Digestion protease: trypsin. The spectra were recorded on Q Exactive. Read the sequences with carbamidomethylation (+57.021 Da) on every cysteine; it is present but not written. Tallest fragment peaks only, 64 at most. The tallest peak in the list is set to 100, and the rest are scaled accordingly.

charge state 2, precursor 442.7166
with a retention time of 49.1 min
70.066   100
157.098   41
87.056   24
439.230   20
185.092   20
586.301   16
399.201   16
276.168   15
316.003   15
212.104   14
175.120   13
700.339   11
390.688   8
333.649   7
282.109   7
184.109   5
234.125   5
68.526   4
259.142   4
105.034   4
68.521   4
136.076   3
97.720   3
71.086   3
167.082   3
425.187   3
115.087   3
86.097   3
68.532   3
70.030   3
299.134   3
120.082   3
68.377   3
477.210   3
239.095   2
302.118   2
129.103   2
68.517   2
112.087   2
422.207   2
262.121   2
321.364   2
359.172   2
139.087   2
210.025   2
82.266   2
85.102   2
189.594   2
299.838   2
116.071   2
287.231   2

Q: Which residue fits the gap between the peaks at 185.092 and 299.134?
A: A residue mass of 114.043, that of asparagine (N), matches the observed gap of 114.042.

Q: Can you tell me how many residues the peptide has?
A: It has 7 residues.

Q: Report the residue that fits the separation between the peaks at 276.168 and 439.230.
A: A difference of 163.062 is observed; it matches tyrosine (Y), residue mass 163.063.

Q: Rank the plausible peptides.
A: SPNFYTR (near certain)

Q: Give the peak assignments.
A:
175.120,y(1)
276.168,y(2)
439.230,y(3)
586.301,y(4)
700.339,y(5)
399.201,y(6) 2+
185.092,b(2)
299.134,b(3)
259.142,y(2)-NH3
422.207,y(3)-NH3
390.688,y(6)-NH3 2+
167.082,b(2)-H2O
282.109,b(3)-NH3
157.098,a(2)
184.109,int(PN-CO)
212.104,int(PN)
234.125,int(NF-CO)
262.121,int(NF)
359.172,int(PNF)
70.066,immonium P
87.056,immonium N
112.087,immonium R-NH3
120.082,immonium F
136.076,immonium Y